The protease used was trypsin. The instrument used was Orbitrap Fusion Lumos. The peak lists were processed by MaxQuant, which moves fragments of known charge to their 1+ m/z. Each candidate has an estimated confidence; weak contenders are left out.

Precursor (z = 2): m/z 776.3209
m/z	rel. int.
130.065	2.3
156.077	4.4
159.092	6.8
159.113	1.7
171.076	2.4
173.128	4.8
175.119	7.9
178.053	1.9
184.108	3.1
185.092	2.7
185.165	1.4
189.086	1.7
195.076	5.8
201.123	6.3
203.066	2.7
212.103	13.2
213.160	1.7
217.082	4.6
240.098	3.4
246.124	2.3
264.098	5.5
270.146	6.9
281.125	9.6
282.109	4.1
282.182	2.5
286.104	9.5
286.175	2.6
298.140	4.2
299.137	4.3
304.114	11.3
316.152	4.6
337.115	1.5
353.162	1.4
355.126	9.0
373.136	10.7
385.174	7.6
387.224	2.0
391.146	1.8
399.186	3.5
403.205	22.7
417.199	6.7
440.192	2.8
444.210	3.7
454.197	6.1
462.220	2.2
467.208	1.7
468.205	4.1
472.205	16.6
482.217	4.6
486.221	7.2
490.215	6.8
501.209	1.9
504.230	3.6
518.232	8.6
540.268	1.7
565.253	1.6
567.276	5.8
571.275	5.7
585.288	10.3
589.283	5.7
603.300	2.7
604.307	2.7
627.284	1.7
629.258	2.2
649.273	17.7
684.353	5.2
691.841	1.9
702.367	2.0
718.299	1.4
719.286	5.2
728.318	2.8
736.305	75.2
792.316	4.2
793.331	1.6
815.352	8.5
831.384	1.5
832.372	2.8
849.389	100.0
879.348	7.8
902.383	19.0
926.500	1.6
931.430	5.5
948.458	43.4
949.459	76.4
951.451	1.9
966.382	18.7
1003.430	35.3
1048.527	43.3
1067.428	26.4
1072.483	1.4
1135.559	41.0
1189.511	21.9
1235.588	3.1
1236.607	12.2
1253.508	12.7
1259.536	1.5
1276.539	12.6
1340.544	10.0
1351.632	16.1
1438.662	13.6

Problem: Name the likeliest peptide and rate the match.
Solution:
1. NPSWTSSYM(+15.99)C(+57.02)FR [99%]

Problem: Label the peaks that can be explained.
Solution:
immonium W 159.092
y1 175.119
a2 184.108
b2-NH3 195.076
b2 212.103
b3-H2O 281.125
b3-NH3 282.109
b3 299.137
b4-H2O 467.208
y3 482.217
y4-CH4SO 565.253
y4 629.258
y5-CH4SO 728.318
y5 792.316
y6-CH4SO 815.352
y6 879.348
y7-CH4SO 902.383
y7 966.382
y8-CH4SO 1003.430
y8 1067.428
y9-CH4SO 1189.511
y9 1253.508
y10-CH4SO 1276.539
y10 1340.544

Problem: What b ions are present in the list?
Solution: b2 and b3.

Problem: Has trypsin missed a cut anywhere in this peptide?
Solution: None present.